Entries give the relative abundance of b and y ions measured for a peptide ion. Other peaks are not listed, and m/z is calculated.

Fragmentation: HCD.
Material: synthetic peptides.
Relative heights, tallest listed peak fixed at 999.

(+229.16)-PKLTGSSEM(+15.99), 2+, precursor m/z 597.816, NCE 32
166.053	999	y1
295.096	210	y2
335.228	50	b4++
363.739	50	b5++
382.128	200	y3
407.255	120	b6++
450.771	130	b7++
455.318	380	b2
469.160	80	y4
515.293	420	b8++
526.181	120	y5
568.402	480	b3
627.229	130	y6
669.450	500	b4
726.471	460	b5
740.313	90	y7
813.503	609	b6
900.535	470	b7
1029.578	669	b8

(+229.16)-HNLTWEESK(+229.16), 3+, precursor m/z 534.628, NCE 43
184.118	70	b1++
232.158	40	y2++
241.140	639	b2++
297.682	130	b3++
348.206	60	b4++
367.229	739	b1
376.276	440	y1
463.308	739	y2
481.272	999	b2
592.350	509	y3
594.356	370	b3
695.404	250	b4
721.393	310	y4
881.483	30	b5
907.472	80	y5

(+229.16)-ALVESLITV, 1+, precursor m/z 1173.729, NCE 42
219.134	10	y2
301.207	999	b1
414.291	889	b2
513.360	390	b3
642.402	519	b4
729.434	280	b5
842.518	20	b6

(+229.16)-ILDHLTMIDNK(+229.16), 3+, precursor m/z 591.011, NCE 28
343.254	10	b1
354.716	809	b4++
359.718	30	y4++
376.276	120	y1
411.258	440	b5++
425.239	20	y5++
461.782	999	b6++
475.763	30	y6++
490.319	400	y2
527.302	330	b7++
532.305	20	y7++
571.365	250	b3
583.844	160	b8++
600.834	30	y8++
605.346	839	y3
641.357	210	b9++
698.379	30	b10++
708.424	320	b4
718.430	480	y4
821.508	80	b5
849.470	290	y5
922.556	20	b6
950.518	350	y6
1063.602	20	y7

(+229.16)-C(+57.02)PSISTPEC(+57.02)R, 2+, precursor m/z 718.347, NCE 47
175.119	999	y1
335.150	759	y2
390.201	879	b1
487.254	50	b2
561.245	310	y4
574.286	440	b3
662.293	50	y5
687.370	140	b4
749.325	110	y6
774.402	170	b5
862.409	60	y7
1046.494	140	y9

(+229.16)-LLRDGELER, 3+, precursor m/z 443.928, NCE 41
175.119	999	y1
304.162	170	y2
306.723	100	b3++
343.254	749	b1
364.237	160	b4++
392.748	100	b5++
417.246	380	y3
437.723	40	y7++
456.338	320	b2
457.269	619	b6++
494.265	100	y8++
513.811	60	b7++
546.288	70	y4
578.332	80	b8++
603.310	410	y5
718.337	220	y6
913.530	30	b6